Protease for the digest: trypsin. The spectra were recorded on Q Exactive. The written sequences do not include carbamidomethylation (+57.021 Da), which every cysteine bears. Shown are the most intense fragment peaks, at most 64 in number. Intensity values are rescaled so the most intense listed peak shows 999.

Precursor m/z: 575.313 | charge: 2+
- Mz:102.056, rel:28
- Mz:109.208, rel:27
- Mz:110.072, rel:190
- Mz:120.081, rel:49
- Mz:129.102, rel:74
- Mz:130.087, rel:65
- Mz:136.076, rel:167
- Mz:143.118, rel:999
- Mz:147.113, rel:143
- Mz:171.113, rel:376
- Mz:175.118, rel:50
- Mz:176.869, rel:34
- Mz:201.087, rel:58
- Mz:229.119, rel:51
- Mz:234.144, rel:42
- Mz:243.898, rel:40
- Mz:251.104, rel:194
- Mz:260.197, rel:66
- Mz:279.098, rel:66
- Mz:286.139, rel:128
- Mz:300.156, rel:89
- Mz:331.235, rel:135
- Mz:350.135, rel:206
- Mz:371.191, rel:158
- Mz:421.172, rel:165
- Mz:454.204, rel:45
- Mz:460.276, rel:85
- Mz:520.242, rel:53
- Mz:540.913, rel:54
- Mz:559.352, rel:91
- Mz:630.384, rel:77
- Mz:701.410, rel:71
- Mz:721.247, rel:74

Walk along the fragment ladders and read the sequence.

With m/z 575.313 and charge 2+, the precursor has a neutral mass of 1148.611 Da.

y ladder from the C-terminus, baseline water + proton = 19.018:
y1 147.113: +128.095 = K
y2 260.197: +113.084 = L/I
y3 331.235: +71.038 = A
y4 460.276: +129.041 = E
y5 559.352: +99.076 = V
y6 630.384: +71.032 = A
Remainder from the last y ion to MH+: 519.23 = an open gap

b fragments, read from the N-terminus, starting with one proton (1.007):
b2 171.113: +170.106 = a gap, perhaps A + V, or G + L/I
b3 286.139: +115.026 = D
b5 520.242: +234.103 = a gap, perhaps A + Y, or F + S, or H + P

The steps fix (170.106 Da)D(234.103 Da)AVEALK, where a mass stands for residues that they leave open. Any L could be I.

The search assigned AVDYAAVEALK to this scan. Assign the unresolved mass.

170.106 Da is AV, whose residues add up to 170.106.
234.103 Da is YA, whose residues add up to 234.100.
Calculated mass 1148.608 Da; observed 1148.611 Da.

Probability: 0.99
Ion assignments: immonium E (102.06); y1-H2O (129.10); y1-NH3 (130.09); immonium Y (136.08); a2 (143.12); y1 (147.11); b2 (171.11); internal EA (201.09); internal VE (229.12); internal DY-CO (251.10); y2 (260.20); internal DY (279.10); b3 (286.14); internal AVE (300.16); y3 (331.24); internal DYA (350.14); internal AAVE (371.19); internal DYAA (421.17); y4 (460.28); b5 (520.24); y5 (559.35); y6 (630.38)